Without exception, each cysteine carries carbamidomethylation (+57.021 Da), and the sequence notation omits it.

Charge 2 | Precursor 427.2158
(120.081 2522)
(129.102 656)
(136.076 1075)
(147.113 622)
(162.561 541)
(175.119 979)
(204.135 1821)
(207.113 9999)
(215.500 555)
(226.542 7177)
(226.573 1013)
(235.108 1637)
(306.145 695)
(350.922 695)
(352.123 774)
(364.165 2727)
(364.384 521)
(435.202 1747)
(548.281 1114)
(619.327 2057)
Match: SFAIACGK (about even) or SFALACGK (about even)
Neutral mass: 852.417 Da
Identified fragments under the best match:
| m/z | ion |
|---|---|
| 147.113 | y1 |
| 204.135 | y2 |
| 364.165 | y3 |
| 435.202 | y4 |
| 548.281 | y5 |
| 619.327 | y6 |
| 235.108 | b2 |
| 306.145 | b3 |
| 129.102 | y1-H2O |
| 207.113 | a2 |
| 120.081 | imm F |

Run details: The specimen is from Fomitopsis pinicola. For digestion, trypsin was used. The instrument in this experiment was Orbitrap Exploris 480.